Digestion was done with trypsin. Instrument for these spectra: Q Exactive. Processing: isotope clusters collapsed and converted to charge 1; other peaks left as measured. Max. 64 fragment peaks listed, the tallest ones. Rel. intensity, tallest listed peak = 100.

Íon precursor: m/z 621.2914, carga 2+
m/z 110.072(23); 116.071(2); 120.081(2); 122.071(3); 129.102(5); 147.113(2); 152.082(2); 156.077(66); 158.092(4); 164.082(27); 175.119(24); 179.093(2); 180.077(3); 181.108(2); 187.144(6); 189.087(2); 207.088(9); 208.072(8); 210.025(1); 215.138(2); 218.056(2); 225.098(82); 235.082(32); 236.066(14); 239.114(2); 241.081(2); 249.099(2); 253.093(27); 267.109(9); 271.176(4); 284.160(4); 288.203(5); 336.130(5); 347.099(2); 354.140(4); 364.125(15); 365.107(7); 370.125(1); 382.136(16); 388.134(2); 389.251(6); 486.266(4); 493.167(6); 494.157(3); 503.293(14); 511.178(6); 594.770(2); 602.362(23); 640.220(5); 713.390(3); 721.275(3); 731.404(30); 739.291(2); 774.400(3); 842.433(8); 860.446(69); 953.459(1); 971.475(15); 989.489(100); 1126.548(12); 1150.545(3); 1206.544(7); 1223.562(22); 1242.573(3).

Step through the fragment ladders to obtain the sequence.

In neutral form, the 2+ precursor at m/z 621.2914 has a mass of 1240.568 Da.

y ions, from the C-terminus, starting at water plus a proton (19.018):
y1 175.119: +156.101 = R
y2 288.203: +113.084 = L/I
y3 389.251: +101.048 = T
y4 503.293: +114.042 = N
y5 602.362: +99.069 = V
y6 731.404: +129.042 = E
y7 860.446: +129.042 = E
y8 989.489: +129.043 = E
y9 1126.548: +137.059 = H
From the end of the y ladder to the whole peptide (MH+): 115.03 = a gap consistent with D

b-ion ladder, read starting at the N-terminus, from a single proton (1.007):
b2 253.093: +252.086 = possibly D + H (order not shown)
b3 382.136: +129.043 = E
b4 511.178: +129.042 = E
b5 640.220: +129.042 = E
b6 739.291: +99.071 = V

What the steps support is <gap 115.03>HEEEVNTLR; they leave the rest open. Any L could be I.

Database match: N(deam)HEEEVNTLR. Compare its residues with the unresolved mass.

115.03 Da is N(deam), whose residues add up to 115.027.
Whole peptide: calculated 1240.568 Da, measured 1240.568.

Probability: 99%
Fragment matches:
mz,ion
110.072,H immonium
158.092,y1-NH3
175.119,y1
187.144,internal TL-CO
215.138,internal TL
225.098,a2
235.082,b2-H2O
236.066,b2-NH3
239.114,internal HE-CO
249.099,internal HE-H2O
253.093,b2
267.109,internal HE
271.176,y2-NH3
288.203,y2
354.140,a3
364.125,b3-H2O
365.107,b3-NH3
370.125,internal EEE-H2O
382.136,b3
388.134,internal EEE
389.251,y3
486.266,y4-NH3
493.167,b4-H2O
494.157,b4-NH3
503.293,y4
511.178,b4
602.362,y5
640.220,b5
713.390,y6-H2O
721.275,b6-H2O
731.404,y6
739.291,b6
842.433,y7-H2O
860.446,y7
971.475,y8-H2O
989.489,y8
1126.548,y9